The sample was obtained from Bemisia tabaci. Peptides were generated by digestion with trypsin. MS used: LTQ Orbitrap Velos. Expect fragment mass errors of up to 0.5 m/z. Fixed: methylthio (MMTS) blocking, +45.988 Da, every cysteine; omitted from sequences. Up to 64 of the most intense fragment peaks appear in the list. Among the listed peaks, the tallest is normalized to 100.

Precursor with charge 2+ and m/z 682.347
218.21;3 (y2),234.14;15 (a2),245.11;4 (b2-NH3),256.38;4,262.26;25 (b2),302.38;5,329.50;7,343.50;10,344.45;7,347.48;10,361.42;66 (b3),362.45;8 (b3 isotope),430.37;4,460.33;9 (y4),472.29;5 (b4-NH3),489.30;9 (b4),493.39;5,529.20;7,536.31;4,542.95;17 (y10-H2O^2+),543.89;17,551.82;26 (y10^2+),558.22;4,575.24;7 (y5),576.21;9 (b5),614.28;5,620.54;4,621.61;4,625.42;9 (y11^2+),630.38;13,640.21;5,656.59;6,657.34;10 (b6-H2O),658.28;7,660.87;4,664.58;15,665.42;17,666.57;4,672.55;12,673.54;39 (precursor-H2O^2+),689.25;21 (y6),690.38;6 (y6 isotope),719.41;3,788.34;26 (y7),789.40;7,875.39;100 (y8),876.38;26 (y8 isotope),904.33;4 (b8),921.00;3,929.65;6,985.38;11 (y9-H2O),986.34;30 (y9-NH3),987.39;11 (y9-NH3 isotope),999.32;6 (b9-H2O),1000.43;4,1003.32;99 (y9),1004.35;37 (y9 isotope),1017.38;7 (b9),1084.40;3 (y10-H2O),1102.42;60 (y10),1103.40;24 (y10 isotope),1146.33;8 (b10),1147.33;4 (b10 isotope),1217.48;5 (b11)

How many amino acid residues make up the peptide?
12 residues.

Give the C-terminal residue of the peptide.
The residue is lysine (K).

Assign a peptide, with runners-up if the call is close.
NFVQSVNDIEAK (confidence 0.99)